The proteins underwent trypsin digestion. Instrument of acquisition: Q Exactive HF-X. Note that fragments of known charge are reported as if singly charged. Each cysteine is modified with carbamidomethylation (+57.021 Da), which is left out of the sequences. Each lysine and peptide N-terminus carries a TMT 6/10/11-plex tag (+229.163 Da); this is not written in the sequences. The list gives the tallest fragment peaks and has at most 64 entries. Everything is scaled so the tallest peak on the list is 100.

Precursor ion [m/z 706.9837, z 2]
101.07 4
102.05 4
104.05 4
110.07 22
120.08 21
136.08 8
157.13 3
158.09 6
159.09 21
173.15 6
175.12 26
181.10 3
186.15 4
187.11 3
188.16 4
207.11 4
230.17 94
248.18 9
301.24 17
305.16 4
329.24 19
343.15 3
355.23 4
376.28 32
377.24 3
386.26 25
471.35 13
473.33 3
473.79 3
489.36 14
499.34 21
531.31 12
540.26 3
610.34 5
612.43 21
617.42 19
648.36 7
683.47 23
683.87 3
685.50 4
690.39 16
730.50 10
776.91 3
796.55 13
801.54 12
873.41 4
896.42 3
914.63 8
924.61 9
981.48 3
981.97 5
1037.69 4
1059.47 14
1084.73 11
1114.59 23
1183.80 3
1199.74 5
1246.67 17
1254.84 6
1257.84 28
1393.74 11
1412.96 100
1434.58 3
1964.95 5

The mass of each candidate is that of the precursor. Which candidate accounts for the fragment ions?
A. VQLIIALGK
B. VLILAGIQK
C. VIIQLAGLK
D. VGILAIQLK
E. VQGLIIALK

Selected: D, VGILAIQLK.

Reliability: 0.99
Assigned peaks: 1412.96 [precursor]; 230.17 [whole tag]; 376.28 [y1]; 386.26 [b2]; 683.47 [b5]; 612.43 [b4]; 499.34 [b3]; 329.24 [b1]; 617.42 [y3]; 301.24 [a1]; 489.36 [y2]; 796.55 [b6]; 471.35 [a3]; 801.54 [y5]; 1084.73 [y8]; 730.50 [y4]; 924.61 [b7]; 914.63 [y6]; 1037.69 [b8]; 101.07 [immonium Q]; 355.23 [int IQL]